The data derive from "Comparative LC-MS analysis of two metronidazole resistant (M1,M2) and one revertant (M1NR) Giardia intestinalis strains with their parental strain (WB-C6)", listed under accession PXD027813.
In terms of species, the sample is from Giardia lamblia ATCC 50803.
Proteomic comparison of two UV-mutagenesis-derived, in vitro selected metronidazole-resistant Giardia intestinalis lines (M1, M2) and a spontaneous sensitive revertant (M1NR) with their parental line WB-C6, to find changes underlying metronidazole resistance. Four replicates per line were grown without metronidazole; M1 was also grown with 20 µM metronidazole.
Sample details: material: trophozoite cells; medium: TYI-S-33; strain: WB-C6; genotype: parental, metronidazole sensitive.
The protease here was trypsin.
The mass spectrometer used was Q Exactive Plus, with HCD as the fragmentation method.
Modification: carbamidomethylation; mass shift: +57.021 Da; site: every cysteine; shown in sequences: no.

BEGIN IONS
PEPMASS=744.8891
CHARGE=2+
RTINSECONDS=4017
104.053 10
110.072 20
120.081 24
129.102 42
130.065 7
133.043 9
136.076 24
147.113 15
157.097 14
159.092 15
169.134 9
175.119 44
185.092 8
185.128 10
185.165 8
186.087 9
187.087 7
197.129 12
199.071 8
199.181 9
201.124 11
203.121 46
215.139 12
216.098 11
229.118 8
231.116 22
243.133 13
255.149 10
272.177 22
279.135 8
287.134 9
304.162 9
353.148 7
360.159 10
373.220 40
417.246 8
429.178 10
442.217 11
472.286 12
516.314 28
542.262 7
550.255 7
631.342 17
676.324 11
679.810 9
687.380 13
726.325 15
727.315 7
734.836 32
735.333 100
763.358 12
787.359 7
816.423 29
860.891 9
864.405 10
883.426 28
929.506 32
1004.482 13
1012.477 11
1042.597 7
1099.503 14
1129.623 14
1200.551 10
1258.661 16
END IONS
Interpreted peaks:
175.12: y1 +R
373.22: y3 +PT
472.29: y4 +V
687.38: y6 +NT
816.42: y7 +E
929.51: y8 +I
1042.60: y9 +L
1129.62: y10 +S
1258.66: y11 +E
231.12: b2 +MV
360.16: b3 +E
429.18: b4-H2O
542.26: b5-H2O
203.12: a2
104.05: imm. M
Interpretation: MVESLIENTVPTR
Estimated probability: 99%
Other candidates: nothing close
Modifications: none | Elemental formula: C63H109N17O22S | Monoisotopic mass: 1487.7654 Da | Explained intensity: 30% | Cleavages seen: 9 of 12 | Species: Giardia intestinalis | Neutral mass: 1487.764 Da | Termini: one end was not made by the enzyme